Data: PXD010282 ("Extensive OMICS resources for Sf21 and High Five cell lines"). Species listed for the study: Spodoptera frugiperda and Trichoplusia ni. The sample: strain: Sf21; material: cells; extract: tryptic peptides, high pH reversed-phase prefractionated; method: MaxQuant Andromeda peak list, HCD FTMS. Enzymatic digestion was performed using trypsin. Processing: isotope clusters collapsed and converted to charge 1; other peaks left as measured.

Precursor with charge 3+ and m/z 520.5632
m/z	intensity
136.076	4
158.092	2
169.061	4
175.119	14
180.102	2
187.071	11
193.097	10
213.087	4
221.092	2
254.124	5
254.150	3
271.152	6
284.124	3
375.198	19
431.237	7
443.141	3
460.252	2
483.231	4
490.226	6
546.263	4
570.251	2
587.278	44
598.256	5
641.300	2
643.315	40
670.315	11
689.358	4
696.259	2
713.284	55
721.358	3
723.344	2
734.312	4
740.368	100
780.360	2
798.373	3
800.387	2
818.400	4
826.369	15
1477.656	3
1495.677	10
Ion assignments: 158.092 y1-NH3+ | 175.119 y1+ | 187.071 int(DA) | 213.087 int(PD) | 254.124 b2-NH3+ | 271.152 b2+ | 284.124 int(PDA) | 375.198 y3+ | 443.141 int(PDDD) | 483.231 b4+ | 490.226 y4+ | 570.251 y5-NH3+ | 587.278 y5+ | 598.256 b5+ | 670.315 y6-CH4SO+ | 696.259 b6-NH3+ | 713.284 b6+ | 734.312 y6+ | 798.373 a7+ | 826.369 b7+
Proposed sequence: NRPDDDIM(+15.99)PDAER (99%)
Modifications: oxidation on M8
Molecular formula: C61H98N20O26S
Error: -0.3 ppm
Intensity explained: 51%
Bond coverage: 9 of 12
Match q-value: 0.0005
Protein's organism: Spodoptera frugiperda
Order taken from the database: N1-R2, P3-D4, A11-E12